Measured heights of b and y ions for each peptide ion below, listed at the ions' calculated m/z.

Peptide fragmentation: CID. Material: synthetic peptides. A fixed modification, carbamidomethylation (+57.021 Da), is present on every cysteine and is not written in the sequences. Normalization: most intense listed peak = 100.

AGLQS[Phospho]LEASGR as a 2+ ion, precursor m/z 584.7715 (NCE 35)
175.119;5 y1
232.140;21 y2
242.150;52 b3
260.130;32 y5++
316.672;1 y6++
319.172;57 y3
370.208;20 b4
390.210;100 y4
400.171;3 y7++
464.200;35 y8++
519.252;100 y5
520.742;59 y9++
537.207;8 b5
549.253;66 y10++
632.336;29 y6
650.291;7 b6
779.333;17 b7
799.335;51 y7
850.371;12 b8
927.393;7 y8
937.403;4 b9
994.424;3 b10
1040.477;4 y9

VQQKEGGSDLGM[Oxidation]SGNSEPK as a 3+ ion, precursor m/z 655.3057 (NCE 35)
228.134;11 b2
242.648;1 b4++
244.166;21 y2
356.193;9 b3
359.672;2 y7++
373.208;6 y3
407.706;2 b8++
433.190;9 y8++
460.240;8 y4
461.700;18 y9++
465.220;21 b9++
484.288;2 b4
518.242;11 y10++
521.762;29 b10++
550.273;15 b11++
574.283;9 y5
575.756;5 y11++
613.330;8 b5
619.272;7 y12++
623.790;37 b12++
631.305;31 y6
667.306;6 b13++
670.352;5 b6
676.293;4 y14++
695.817;4 b14++
718.337;49 y7
727.373;3 b7
740.815;6 y15++
752.838;11 b15++
796.354;13 b16++
804.862;16 y16++
814.405;4 b8
860.876;89 b17++
865.372;26 y8
868.891;100 y17++
909.402;5 b18++
922.393;60 y9
929.432;37 b9
932.921;4 y18++
1035.478;8 y10
1042.516;18 b10
1099.538;6 b11
1150.505;2 y11

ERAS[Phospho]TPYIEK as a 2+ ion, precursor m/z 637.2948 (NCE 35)
276.155;40 y2
286.151;12 b2
313.121;5 b5++
357.188;13 b3
375.705;3 y6++
389.239;24 y3
443.179;2 b7++
459.204;3 y7++
499.721;9 b8++
524.186;56 b4
552.303;13 y4
564.242;13 b9++
572.774;90 y9++
625.234;19 b5
649.356;86 y5
750.403;100 y6
885.350;10 b7
917.402;20 y7
988.439;8 y8
998.434;47 b8
1127.477;30 b9

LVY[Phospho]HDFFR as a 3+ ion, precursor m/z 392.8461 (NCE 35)
213.160;5 b2
235.132;1 y3++
297.128;9 b4++
322.187;4 y2
354.641;4 b5++
469.256;5 y3
482.689;100 y6++
532.224;33 y7++
584.283;6 y4
593.248;1 b4

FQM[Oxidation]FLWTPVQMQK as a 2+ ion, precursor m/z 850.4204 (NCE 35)
276.134;6 b2
406.212;10 y3
423.170;7 b3
534.270;10 y4
570.238;10 b4
633.339;2 y5
639.339;1 y10++
683.322;42 b5
730.392;83 y6
776.886;3 y12++
831.439;94 y7
869.401;33 b6
970.449;36 b7
1017.519;100 y8
1130.603;21 y9
1166.570;6 b9
1277.671;15 y10
1294.629;9 b10
1424.707;12 y11
1425.669;12 b11
1553.728;6 b12

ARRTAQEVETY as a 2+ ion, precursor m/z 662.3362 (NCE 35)
283.129;9 y2
342.699;8 b6++
384.247;4 b3
407.220;43 b7++
456.754;12 b8++
511.240;2 y4
521.275;100 b9++
548.767;3 y9++
556.331;2 b5
571.799;17 b10++
626.818;2 y10++
640.282;34 y5
684.390;1 b6
768.341;2 y6
813.433;1 b7
1041.544;1 b9
1096.527;4 y9

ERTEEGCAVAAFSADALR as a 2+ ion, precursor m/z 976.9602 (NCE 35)
286.151;2 b2
359.240;43 y3
387.199;3 b3
474.267;4 y4
516.241;13 b4
545.304;4 y5
552.243;1 b10++
587.761;3 b11++
626.311;3 y12++
632.336;9 y6
645.284;27 b5
661.296;2 b12++
702.305;2 b6
704.812;2 b13++
719.343;2 y14++
779.405;12 y7
783.865;2 y15++
797.844;1 b15++
833.362;4 b16++
834.388;3 y16++
850.442;16 y8
862.336;7 b7
889.904;3 b17++
912.439;100 y17++
921.479;29 y9
933.373;13 b8
1020.547;12 y10
1032.442;9 b9
1091.584;21 y11
1103.479;13 b10
1174.516;14 b11
1251.615;6 y12
1308.636;59 y13
1321.584;10 b12
1408.616;3 b13
1437.679;19 y14
1479.653;5 b14
1566.722;4 y15
1594.680;79 b15
1665.717;6 b16
1667.769;11 y16
1778.801;16 b17

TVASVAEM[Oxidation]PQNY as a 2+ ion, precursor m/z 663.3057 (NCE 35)
201.123;4 b2
272.160;6 b3
296.124;10 y2
359.193;6 b4
424.183;2 y3
458.261;18 b5
521.235;100 y4
529.298;8 b6
668.271;4 y5
797.313;18 y6
805.376;48 b8
868.351;71 y7
967.419;12 y8
1030.487;15 b10
1054.451;11 y9
1125.488;4 y10
1144.530;8 b11

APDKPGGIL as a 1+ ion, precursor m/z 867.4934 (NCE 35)
284.124;6 b3
412.219;24 b4
456.282;51 y5
509.272;3 b5
566.293;10 b6
584.377;63 y6
623.315;12 b7
699.404;29 y7
736.399;100 b8
796.456;10 y8